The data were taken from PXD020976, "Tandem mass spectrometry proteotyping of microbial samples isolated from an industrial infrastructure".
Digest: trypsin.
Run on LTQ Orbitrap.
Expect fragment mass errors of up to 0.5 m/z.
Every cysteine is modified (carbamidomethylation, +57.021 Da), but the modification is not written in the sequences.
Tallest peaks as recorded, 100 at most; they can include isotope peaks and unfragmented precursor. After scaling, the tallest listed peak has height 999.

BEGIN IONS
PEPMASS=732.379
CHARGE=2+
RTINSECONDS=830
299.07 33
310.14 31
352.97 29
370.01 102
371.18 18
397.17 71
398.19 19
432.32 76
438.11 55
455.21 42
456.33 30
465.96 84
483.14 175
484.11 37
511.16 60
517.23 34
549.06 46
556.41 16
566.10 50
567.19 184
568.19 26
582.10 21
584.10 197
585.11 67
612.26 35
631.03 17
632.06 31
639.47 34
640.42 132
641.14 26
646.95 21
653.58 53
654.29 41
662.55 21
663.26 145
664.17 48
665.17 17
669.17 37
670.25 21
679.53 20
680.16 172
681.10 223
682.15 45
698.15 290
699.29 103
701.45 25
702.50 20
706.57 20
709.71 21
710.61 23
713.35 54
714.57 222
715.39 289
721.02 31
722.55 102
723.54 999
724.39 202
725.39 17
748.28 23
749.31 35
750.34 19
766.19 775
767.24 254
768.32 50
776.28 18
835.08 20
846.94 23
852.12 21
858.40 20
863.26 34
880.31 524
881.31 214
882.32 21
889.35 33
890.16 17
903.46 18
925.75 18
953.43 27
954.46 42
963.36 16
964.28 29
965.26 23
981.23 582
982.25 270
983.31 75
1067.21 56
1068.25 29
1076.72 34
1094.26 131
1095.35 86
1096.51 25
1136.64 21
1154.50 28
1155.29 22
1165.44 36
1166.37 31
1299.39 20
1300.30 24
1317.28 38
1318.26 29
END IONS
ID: ALNALTNPGTNSYK (prob. 0.99)
Formula: C63H102N18O22
Calculated mass: 1462.7416 Da
Explained intensity: 69%
Backbone bonds with an ion: 9 of 13
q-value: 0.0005
Precursor neutral mass: 1462.743 Da
Labelled peaks: b3 (299.07); b4-NH3 (352.97); b4 (370.01); b4 M+1 (371.18); b5-NH3 (465.96); b5 (483.14); b5 M+1 (484.11); y4 (511.16); b6-H2O (566.10); b6-NH3 (567.19); b6-NH3 M+1 (568.19); b6 (584.10); b6 M+1 (585.11); y12²⁺ (640.42); y6 (669.17); b7-H2O (680.16); b7-NH3 (681.10); b7-NH3 M+1 (682.15); b7 (698.15); b7 M+1 (699.29); precursor-H2O²⁺ (723.54); y7 (766.19); y7 M+1 (767.24); y8-NH3 (863.26); y8 (880.31); y8 M+1 (881.31); b10 (953.43); y9-NH3 (964.28); y9-NH3 M+1 (965.26); y9 (981.23); y9 M+1 (982.25); y10 (1094.26); y10 M+1 (1095.35); b12 (1154.50); y11 (1165.44); y11 M+1 (1166.37); b13-H2O (1299.39)